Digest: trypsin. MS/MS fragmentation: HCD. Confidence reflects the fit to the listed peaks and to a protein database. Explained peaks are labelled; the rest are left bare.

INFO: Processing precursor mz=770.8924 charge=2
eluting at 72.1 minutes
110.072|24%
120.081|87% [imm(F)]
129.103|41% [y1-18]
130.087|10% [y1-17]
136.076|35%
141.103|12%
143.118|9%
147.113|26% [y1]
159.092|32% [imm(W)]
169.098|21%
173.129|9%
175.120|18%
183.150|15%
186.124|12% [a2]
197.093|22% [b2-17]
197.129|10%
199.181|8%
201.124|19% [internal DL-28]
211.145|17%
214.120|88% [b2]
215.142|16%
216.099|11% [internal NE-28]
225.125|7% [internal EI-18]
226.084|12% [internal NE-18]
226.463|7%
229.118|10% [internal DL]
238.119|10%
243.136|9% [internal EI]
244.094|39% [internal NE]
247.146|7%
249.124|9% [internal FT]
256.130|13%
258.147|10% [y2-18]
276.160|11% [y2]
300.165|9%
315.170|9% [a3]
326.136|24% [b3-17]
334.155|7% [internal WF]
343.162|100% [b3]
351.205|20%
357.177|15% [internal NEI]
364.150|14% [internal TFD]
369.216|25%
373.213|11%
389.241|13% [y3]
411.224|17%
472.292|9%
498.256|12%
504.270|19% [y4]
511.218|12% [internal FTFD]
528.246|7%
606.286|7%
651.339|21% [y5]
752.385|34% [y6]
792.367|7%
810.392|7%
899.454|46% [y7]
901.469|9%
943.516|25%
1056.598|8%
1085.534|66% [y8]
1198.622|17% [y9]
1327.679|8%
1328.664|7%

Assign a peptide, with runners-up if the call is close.
VNEIWFTFDLEK (very likely)